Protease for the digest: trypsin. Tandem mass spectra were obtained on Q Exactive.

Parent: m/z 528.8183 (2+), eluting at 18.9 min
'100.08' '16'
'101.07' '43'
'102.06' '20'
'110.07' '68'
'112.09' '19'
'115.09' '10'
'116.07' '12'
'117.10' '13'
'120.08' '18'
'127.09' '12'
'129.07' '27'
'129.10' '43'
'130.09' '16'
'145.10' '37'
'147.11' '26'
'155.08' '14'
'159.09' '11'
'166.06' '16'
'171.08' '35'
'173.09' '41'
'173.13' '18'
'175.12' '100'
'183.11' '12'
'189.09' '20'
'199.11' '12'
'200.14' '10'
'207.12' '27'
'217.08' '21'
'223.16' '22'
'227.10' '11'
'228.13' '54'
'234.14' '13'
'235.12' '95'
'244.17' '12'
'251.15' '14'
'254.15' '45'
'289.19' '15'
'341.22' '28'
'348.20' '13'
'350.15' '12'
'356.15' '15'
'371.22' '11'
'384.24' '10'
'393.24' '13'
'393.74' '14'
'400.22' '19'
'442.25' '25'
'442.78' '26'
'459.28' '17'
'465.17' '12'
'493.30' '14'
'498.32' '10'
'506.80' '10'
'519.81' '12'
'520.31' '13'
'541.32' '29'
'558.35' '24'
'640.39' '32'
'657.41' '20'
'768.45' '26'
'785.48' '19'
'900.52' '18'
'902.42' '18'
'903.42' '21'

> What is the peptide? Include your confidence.
ATVQVVAGRR, probability 0.99

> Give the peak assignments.
175.12 [y1], 459.28 [y4], 558.35 [y5], 657.41 [y6], 785.48 [y7], 393.24 [y7 2+], 442.78 [y8 2+], 493.30 [y9 2+], 173.09 [b2], 400.22 [b4], 371.22 [y3-NH3], 442.25 [y4-NH3], 541.32 [y5-NH3], 640.39 [y6-NH3], 768.45 [y7-NH3], 155.08 [b2-H2O], 254.15 [b3-H2O], 145.10 [a2], 244.17 [a3], 519.81 [prec-H2O 2+], 520.31 [prec-NH3 2+], 228.13 [int(VAG)], 384.24 [int(VAGR)], 101.07 [imm. Q], 112.09 [imm. R-NH3]

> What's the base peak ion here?
At m/z 175.12 the ion is y1, which denotes the last residue (R), charge 1+.

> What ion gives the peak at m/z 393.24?
Identity of m/z 393.24: y7 2+ - the last 7 residues (QVVAGRR), charge 2+.